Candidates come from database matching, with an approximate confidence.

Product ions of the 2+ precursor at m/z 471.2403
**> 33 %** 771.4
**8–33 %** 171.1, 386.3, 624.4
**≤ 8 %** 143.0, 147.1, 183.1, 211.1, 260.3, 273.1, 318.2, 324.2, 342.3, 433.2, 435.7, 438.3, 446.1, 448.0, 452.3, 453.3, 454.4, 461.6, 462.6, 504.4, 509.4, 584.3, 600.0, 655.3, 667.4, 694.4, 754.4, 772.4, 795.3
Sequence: AVFDAYQK, 99%
Mass error: +0.7 ppm
Matched intensity: 78%
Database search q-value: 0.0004
Observed mass: 940.466 Da
Stretches of unproven order: A1-V2, Y6-Q7
Annotation:
* 143.0 = a2
* 171.1 = b2
* 386.3 = y6++
* 433.2 = b4
* 438.3 = y3
* 509.4 = y4
* 624.4 = y5
* 771.4 = y6
* 772.4 = y6 isotope
* 795.3 = b7

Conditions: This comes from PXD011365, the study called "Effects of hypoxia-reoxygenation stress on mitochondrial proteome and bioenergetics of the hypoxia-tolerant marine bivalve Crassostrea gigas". Species: Magallana gigas. The sample: material: gill mitochondria. The digestion used trypsin. Fragmentation used: CID. Fragment tolerance: 0.5 m/z.